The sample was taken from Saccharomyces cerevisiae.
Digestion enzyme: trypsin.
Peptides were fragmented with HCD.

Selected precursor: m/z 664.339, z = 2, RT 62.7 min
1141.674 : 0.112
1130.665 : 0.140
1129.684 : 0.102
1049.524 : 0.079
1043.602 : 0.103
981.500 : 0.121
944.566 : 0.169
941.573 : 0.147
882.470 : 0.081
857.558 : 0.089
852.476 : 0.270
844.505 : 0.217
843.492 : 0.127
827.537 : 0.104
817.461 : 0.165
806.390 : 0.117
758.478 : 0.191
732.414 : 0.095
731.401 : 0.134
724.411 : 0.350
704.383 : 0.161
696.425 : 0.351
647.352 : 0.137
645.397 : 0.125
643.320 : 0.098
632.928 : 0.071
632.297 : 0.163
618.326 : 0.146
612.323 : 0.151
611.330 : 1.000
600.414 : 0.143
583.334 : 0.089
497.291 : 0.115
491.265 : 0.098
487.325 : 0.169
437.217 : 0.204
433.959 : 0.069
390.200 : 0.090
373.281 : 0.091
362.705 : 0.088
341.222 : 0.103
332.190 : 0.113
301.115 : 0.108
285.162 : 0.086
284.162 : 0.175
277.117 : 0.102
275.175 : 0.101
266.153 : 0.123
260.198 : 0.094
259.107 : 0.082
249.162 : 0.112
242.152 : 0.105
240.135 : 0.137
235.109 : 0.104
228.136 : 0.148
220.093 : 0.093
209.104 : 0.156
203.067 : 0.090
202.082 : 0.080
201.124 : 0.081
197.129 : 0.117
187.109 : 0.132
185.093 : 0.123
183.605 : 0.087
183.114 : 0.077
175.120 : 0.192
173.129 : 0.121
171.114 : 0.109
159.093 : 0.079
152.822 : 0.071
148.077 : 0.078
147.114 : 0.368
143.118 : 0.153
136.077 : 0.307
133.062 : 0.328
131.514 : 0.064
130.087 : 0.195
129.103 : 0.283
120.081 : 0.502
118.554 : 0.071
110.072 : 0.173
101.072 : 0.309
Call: AHIDPLGISFGSN
Reliability: 0.99
Molecular formula: C59H90N16O19 | Calculated mass: 1326.6568 Da | Bond coverage: 8 of 12 | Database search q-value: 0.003 | From protein: 2-oxoglutarate dehydrogenase, mitochondrial (KGD1, P20967) | Protein positions: 140-152 | Organism: Saccharomyces cerevisiae | Observed mass: 1326.663 Da
Assigned peaks: [(133.062, "y1 +N"), (220.093, "y2 +S"), (277.117, "y3 +G"), (209.104, "b2 +AH"), (437.217, "b4 +ID"), (647.352, "b6 +PL"), (704.383, "b7 +G"), (817.461, "b8 +I"), (202.082, "y2-H2O"), (203.067, "y2-NH3"), (259.107, "y3-H2O"), (110.072, "imm. H"), (120.081, "imm. F")]